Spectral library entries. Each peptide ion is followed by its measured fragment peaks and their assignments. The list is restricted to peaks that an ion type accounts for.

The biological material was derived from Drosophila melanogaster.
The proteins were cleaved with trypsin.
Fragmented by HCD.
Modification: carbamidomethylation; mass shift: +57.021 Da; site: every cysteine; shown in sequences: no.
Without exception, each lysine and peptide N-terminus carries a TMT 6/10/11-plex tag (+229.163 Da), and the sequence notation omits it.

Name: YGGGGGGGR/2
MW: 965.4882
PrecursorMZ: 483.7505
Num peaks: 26
112.087 25 imm(R-NH3)
115.051 9 internal GG
136.076 32 imm(Y)
158.093 69 y1-NH3
172.072 7 internal GGG
175.119 43 y1
215.114 22 y2-NH3
229.093 17 internal GGGG
230.170 100 intact tag
272.135 20 y3-NH3
329.156 19 y4-NH3
365.239 21 a1
386.178 16 y5-NH3
393.233 16 b1
443.200 12 y6-NH3
450.255 6 b2
500.221 13 y7-NH3
507.277 11 b3
517.248 9 y7
557.243 13 y8-NH3
564.297 18 b4
574.269 29 y8
621.320 25 b5
650.345 9 a6
678.341 18 b6
735.362 10 b7
Confidence in the match: almost certain

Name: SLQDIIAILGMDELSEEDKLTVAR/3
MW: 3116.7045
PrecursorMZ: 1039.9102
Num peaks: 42
173.129 4 internal LS-CO
175.120 27 y1
185.129 6 internal IA
201.124 6 internal LS
227.176 5 internal II
230.171 40 intact tag
244.094 5 internal QD
245.078 5 internal DE
289.208 4 a1
298.214 6 internal IIA
304.098 5 internal GMD
317.203 22 b1
345.226 5 y3
357.178 9 internal LQD
402.293 7 a2
417.181 4 internal LGMD
430.288 14 b2
446.274 7 y4
458.812 38 y6^2+
530.352 4 a3
558.347 12 b3
580.848 9 y8^2+
673.374 100 b4
745.427 6 y11^2+
786.459 55 b5
809.949 11 y12^2+
871.547 6 a6
899.540 32 b6
916.618 20 y6
970.580 60 b7
1031.644 9 y7
1083.666 19 b8
1160.690 7 y8
1196.749 7 b9
1253.767 4 b10
1376.766 17 y10
1489.853 6 y11
1490.848 8 y11 13C
1618.889 7 y12
1733.911 7 y13
1921.988 17 y15
2035.064 9 y16
Confidence in the match: almost certain

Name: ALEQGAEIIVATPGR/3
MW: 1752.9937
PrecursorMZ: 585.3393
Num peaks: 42
101.071 12 imm(Q)
102.055 29 imm(E)
155.082 15 internal PG
158.093 20 y1-NH3
171.113 15 internal VA
173.092 10 internal AT
175.119 48 y1
185.165 21 internal IV-CO
201.087 11 internal AE
213.160 11 internal IV
215.114 13 y2-NH3
215.139 10 internal LE-CO
227.176 11 internal II
230.170 53 intact tag
240.098 7 internal EQ-H2O
243.134 9 internal LE
258.109 9 internal EQ
273.212 17 a1
284.197 7 internal IVA
301.207 40 b1
312.167 98 y3-NH3
329.193 55 y3
386.296 11 a2
413.214 8 y4-NH3
414.291 62 b2
430.241 26 y4
483.267 11 y5-H2O
501.278 60 y5
515.339 14 a3
543.334 83 b3
582.336 7 y6-H2O
600.347 69 y6
643.397 8 a4
671.393 35 b4
713.431 38 y7
728.414 93 b5
771.457 28 a6
799.452 69 b6
826.515 7 y8
900.499 30 a7
928.495 100 b7
1041.577 15 b8
Confidence in the match: almost certain

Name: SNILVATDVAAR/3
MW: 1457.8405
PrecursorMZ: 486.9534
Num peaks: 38
112.087 4 imm(R-NH3)
115.087 5 internal AA-CO
143.082 3 internal AA
143.118 26 internal VA-CO
158.092 15 y1-NH3
171.113 9 internal VA
175.119 36 y1
187.108 10 internal DV-CO
189.087 2 internal TD-CO
215.103 5 internal DV
217.082 6 internal TD
229.130 12 y2-NH3
230.170 20 intact tag
242.150 3 internal VAA
246.156 5 y2
270.108 12 internal ATD-H2O
286.140 13 internal DVA
288.119 9 internal ATD
300.167 10 y3-NH3
316.150 6 internal TDV
317.193 8 y3
317.202 18 b1
387.187 7 internal VATD
399.235 3 y4-NH3
403.250 18 a2
413.234 5 b2-H2O
416.262 43 y4
431.245 100 b2
516.334 57 a3
531.288 13 y5
544.329 69 b3
629.419 4 a4
632.337 10 y6
657.414 25 b4
685.364 4 y7-H2O
703.373 16 y7
756.480 3 b5
802.441 9 y8
Confidence in the match: almost certain

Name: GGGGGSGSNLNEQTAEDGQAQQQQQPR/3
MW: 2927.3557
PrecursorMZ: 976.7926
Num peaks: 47
173.092 9 internal TA
175.119 33 y1
212.103 12 internal QT-H2O
228.135 9 internal NL
230.114 7 internal QT
230.170 13 intact tag
244.093 14 internal NE
255.146 17 y2-NH3
257.125 18 internal QQ
272.172 96 y2
301.115 21 internal DGQ
372.152 8 internal NEQ
400.231 30 y3
458.257 12 b4
515.279 24 b5
528.290 26 y4
574.316 10 a6
602.311 32 b6
656.348 26 y5
659.332 32 b7
718.370 15 a8
728.355 15 b8-H2O
746.364 36 b8
767.381 10 y6-NH3
784.407 26 y6
832.414 12 a9
842.401 12 b9-H2O
860.408 100 b9
895.441 9 y7-NH3
912.466 34 y7
945.497 18 a10
973.494 38 b10
983.503 34 y8
1087.537 35 b11
1111.565 12 y9
1168.583 46 y10
1188.580 10 a12
1216.577 34 b12
1266.590 10 y11-NH3
1283.612 41 y11
1344.636 9 b13
1345.637 9 b13 13C
1395.635 8 y12-NH3
1412.655 21 y12
1413.656 23 y12 13C
1483.690 13 y13
1484.692 14 y13 13C
Confidence in the match: almost certain